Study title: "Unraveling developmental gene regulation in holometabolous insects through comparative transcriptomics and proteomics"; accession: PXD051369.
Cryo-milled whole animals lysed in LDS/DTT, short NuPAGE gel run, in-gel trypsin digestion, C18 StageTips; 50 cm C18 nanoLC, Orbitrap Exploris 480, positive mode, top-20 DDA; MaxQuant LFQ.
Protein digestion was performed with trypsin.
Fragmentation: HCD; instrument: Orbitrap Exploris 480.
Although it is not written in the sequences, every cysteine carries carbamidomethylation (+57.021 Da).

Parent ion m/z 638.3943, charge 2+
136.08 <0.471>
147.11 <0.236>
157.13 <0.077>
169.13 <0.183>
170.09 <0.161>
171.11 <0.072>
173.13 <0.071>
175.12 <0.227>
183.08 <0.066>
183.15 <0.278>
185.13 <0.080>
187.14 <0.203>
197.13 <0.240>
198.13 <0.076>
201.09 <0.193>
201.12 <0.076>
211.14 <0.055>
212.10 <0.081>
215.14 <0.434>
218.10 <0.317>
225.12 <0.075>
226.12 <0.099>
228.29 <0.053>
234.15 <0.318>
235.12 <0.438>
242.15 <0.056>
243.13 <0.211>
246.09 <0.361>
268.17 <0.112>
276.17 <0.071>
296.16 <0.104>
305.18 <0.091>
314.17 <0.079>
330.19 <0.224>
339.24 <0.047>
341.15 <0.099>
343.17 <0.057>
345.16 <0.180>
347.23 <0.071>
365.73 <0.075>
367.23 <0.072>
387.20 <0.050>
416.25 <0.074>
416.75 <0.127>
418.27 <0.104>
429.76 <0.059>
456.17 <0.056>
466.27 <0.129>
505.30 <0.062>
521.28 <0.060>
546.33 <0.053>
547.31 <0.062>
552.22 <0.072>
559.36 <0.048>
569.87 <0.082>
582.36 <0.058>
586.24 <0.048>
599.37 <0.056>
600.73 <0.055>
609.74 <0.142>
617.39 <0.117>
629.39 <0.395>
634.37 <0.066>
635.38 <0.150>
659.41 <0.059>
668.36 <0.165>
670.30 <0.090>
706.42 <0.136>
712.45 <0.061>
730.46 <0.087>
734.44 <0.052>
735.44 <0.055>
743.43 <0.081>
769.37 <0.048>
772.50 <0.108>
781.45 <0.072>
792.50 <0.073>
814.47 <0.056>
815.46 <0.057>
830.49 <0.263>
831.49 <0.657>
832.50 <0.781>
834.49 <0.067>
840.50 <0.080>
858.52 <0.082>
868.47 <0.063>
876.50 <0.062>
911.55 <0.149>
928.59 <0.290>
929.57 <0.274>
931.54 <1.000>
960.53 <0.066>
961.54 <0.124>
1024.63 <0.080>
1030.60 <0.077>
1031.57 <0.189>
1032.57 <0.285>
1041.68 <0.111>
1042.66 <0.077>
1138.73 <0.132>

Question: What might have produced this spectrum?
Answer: HPIGVLLQAISK
ID confidence: 99%
Runners-up: n/a

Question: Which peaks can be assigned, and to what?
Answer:
147.11,y1
234.15,y2
347.23,y3
418.27,y4
546.33,y5
659.41,y6
772.50,y7
928.59,y9
1041.68,y10
1138.73,y11
569.87,y11 2+
235.12,b2
617.39,b6
730.46,b7
365.73,b7 2+
858.52,b8
429.76,b8 2+
929.57,b9
1042.66,b10
330.19,b3-H2O
599.37,b6-H2O
712.45,b7-H2O
840.50,b8-H2O
911.55,b9-H2O
1024.63,b10-H2O
629.39,precursor-H2O 2+
268.17,int(PIG)
367.23,int(PIGV)
Another precursor seems to contribute: NMVPQFATVIR, 2+, precursor 638.35. Ions: y1 175.12, b2 246.09, b3 345.16, y5 559.36, y6 706.42, y7 834.49, y8 931.54